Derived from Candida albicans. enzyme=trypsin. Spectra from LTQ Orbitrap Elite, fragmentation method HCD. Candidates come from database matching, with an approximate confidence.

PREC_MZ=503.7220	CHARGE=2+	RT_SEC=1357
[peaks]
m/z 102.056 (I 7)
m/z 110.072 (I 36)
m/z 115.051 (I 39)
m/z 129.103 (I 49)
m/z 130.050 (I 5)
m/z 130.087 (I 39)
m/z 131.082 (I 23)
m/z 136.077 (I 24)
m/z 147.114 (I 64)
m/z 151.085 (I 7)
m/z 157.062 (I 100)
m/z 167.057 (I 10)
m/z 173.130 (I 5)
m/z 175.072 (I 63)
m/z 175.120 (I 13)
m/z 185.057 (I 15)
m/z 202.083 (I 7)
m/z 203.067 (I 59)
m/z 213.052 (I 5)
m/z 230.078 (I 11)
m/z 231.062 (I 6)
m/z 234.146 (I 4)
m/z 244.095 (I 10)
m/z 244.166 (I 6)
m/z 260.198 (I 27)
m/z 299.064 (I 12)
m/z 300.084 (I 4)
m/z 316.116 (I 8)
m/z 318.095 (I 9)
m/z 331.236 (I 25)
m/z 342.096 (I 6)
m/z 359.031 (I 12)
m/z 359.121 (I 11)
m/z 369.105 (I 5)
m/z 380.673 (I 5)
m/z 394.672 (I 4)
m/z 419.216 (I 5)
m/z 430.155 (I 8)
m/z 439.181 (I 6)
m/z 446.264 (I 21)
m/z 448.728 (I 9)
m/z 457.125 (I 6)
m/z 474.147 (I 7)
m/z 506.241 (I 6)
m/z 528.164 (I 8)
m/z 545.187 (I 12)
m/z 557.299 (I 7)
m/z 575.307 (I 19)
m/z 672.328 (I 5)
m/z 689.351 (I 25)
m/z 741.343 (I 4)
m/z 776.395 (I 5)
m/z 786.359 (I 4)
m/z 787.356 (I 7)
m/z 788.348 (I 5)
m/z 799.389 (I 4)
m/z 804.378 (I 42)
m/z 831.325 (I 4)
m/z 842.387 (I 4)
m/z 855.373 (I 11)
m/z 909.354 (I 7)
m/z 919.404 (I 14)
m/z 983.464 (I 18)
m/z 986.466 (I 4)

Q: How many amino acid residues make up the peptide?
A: Length: 9 residues.

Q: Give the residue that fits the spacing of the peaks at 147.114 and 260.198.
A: Here the gap is 113.084, a match for leucine or isoleucine (L/I) with its residue mass of 113.084.

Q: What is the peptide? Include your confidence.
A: SDDNEDALK
Assignment confidence: 99%

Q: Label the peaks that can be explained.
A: 102.06 E immonium; 129.10 y1-H2O; 130.09 y1-NH3; 147.11 y1; 175.07 a2; 185.06 b2-H2O; 202.08 int DN-CO; 203.07 b2; 230.08 int DN; 231.06 int DD; 244.10 int NE; 260.20 y2; 300.08 b3-H2O; 316.12 int EDA; 318.10 b3; 331.24 y3; 359.12 int DNE; 446.26 y4; 474.15 int DDNE; 557.30 y5-H2O; 575.31 y5; 672.33 y6-NH3; 689.35 y6; 787.36 y7-NH3; 804.38 y7; 919.40 y8

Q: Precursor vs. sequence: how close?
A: The calculated m/z equals 503.7198; accordingly, the error equals +4.3 ppm.

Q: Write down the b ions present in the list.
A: b2 and b3.